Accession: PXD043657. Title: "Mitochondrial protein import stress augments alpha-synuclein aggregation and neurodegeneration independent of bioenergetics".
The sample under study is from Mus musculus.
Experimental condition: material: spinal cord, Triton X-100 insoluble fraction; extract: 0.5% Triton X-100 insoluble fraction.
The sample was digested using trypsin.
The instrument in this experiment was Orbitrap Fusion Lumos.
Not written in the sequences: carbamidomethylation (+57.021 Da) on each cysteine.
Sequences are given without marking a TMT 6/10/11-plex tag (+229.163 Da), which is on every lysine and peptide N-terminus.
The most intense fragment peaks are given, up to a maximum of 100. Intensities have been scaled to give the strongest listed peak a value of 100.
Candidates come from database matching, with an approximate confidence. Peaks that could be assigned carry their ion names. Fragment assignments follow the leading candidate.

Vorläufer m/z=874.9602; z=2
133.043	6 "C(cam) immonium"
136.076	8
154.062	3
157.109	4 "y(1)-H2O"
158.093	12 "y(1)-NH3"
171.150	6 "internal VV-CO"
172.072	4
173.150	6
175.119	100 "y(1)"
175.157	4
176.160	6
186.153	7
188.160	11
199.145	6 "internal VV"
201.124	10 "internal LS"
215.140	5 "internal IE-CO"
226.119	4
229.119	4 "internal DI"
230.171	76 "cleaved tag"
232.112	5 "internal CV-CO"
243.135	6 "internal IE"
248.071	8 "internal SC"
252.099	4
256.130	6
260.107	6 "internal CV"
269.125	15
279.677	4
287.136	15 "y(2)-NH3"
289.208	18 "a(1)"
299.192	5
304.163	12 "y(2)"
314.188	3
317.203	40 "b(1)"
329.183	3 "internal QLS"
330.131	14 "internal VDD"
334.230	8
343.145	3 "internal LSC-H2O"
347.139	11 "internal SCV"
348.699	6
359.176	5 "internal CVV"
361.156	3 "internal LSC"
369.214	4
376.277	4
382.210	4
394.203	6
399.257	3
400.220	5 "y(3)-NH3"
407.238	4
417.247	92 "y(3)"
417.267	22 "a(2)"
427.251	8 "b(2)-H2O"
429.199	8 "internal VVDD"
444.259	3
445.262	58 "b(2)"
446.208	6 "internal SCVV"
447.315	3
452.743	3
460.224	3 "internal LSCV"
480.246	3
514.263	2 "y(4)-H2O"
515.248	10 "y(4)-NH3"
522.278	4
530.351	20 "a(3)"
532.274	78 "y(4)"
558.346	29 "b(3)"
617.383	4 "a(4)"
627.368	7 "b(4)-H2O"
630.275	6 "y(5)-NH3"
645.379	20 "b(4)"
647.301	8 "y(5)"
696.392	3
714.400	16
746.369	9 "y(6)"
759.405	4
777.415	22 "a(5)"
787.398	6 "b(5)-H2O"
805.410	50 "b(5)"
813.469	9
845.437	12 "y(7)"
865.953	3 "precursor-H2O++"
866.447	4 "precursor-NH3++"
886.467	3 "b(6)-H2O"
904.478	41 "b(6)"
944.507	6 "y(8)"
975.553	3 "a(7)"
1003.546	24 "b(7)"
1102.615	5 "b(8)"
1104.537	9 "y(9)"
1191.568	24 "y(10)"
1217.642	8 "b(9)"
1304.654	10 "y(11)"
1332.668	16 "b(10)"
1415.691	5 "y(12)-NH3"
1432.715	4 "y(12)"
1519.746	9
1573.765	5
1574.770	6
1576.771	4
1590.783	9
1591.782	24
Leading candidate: SQLSCVVVDDIER - 99%
Chemical formula: C70[13C]4H126N19[15N]O26S
Monoisotopic mass: 1747.8977 Da
Intensity explained: 82%
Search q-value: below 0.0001
Order taken from the database: none